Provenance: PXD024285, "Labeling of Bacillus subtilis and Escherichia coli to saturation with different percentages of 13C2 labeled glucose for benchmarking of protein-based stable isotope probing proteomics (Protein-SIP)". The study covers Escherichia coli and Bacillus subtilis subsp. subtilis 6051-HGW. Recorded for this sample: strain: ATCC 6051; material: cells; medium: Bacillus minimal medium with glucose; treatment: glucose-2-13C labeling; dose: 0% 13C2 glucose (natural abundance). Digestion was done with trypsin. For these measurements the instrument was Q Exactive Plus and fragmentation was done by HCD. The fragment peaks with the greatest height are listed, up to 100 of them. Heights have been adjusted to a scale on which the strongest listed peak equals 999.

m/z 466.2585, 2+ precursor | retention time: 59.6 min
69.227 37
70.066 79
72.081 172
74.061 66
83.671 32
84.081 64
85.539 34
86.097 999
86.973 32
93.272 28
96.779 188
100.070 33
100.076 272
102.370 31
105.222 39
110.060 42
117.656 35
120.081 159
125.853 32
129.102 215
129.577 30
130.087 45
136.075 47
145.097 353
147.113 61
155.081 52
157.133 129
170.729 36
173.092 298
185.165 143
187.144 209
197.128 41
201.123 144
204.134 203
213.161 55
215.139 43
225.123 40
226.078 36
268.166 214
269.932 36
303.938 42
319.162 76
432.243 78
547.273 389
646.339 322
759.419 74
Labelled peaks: 147.113: y1, 204.134: y2, 319.162: y3, 432.243: y4, 547.273: y5, 646.339: y6, 759.419: y7, 173.092: b2, 129.102: y1-H2O, 130.087: y1-NH3, 155.081: b2-H2O, 268.166: b3-H2O, 145.097: a2, 185.165: LV-CO internal, 187.144: TL-CO internal, 197.128: TL-H2O internal, 213.161: LV internal, 215.139: TL internal, 72.081: imm V, 74.061: imm T, 84.081: imm K-NH3, 86.097: imm L/I
Best match: ATLVDIDGK
P(correct): 0.99
Mods: none; Error: +0.3 ppm; Intensity explained: 72%; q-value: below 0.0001; Protein match: Polyamine aminopropyltransferase (speE, P70998); Protein's organism: Bacillus subtilis; Precursor neutral mass: 930.502 Da